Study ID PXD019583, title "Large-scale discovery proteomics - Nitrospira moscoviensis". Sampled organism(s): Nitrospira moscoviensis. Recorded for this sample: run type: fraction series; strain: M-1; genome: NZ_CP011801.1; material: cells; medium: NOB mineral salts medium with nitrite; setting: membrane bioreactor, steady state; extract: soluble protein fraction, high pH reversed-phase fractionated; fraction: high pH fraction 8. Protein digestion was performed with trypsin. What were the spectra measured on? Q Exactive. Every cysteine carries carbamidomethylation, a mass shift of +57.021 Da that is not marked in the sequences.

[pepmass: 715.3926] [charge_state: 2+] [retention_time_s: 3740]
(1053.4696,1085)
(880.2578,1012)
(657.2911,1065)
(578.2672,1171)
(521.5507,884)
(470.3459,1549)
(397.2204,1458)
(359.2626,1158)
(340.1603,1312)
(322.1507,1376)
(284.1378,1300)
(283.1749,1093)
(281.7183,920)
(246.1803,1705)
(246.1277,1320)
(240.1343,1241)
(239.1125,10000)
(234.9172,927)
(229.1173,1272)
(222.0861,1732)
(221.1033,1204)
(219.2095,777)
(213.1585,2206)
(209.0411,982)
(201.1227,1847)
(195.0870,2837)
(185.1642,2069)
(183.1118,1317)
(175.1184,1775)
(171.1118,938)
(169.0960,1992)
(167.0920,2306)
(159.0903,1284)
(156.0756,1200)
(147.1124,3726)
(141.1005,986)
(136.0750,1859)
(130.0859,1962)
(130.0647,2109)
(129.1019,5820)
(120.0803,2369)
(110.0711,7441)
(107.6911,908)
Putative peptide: THTTFSPWIIVK (highly likely, 90%)
Modified residues: none | Chemical formula: C69H104N16O17 | Precursor mass error: -4.1 ppm | Intensity explained: 57% | Protein match: ADP/GDP-polyphosphate phosphotransferase (NITMOv2_3951, A0A0K2GHC4) | Location: 276-287 | Organism: Nitrospira moscoviensis
Explained peaks: 147.1124 y1, 246.1803 y2, 359.2626 y3, 239.1125 b2, 340.1603 b3, 129.1019 y1-H2O, 130.0859 y1-NH3, 221.1033 b2-H2O, 322.1507 b3-H2O, 657.2911 b6-H2O, 185.1642 int(IV-CO), 213.1585 int(IV), 284.1378 int(PW), 397.2204 int(PWI), 110.0711 imm(H), 120.0803 imm(F), 159.0903 imm(W)